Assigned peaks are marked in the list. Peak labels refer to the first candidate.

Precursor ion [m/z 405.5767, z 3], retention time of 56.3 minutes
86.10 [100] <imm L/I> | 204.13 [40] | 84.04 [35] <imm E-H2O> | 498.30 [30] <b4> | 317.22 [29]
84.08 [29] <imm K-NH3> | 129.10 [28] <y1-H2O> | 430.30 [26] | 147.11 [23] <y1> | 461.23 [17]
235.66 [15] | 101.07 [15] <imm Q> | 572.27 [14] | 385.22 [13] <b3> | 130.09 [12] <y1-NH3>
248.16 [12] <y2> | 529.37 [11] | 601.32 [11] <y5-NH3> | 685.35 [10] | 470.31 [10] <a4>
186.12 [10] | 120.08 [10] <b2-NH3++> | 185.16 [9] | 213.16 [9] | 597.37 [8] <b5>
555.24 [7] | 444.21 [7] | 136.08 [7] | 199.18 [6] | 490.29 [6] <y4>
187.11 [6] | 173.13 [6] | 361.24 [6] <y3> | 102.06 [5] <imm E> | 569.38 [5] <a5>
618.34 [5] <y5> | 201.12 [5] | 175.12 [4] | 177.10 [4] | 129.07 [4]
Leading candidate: VREIVQELTK
P(correct): 99%
Modifications: none
Molecular formula: C53H95N15O17
Theoretical neutral mass: 1213.7030 Da
Precursor mass error: +4.3 ppm
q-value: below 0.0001
Protein's organism: Sparus aurata
Observed mass: 1213.708 Da
Order not fixed by the main ion series: V1-E3
Likely co-fragmented peptide: KEDAQLVILGK, 3+, precursor 405.24. Ions: 204.13 = y2 | 317.22 = y3 | 430.30 = y4 | 444.21 = b4 | 529.37 = y5 | 572.27 = b5 | 685.35 = b6

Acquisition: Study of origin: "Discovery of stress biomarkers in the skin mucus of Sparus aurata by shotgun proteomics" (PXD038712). Species: Sparus aurata. Conditions of this sample: material: skin mucus; treatment: hypoxia. Proteins were proteolysed with trypsin. MS instrument: Q Exactive.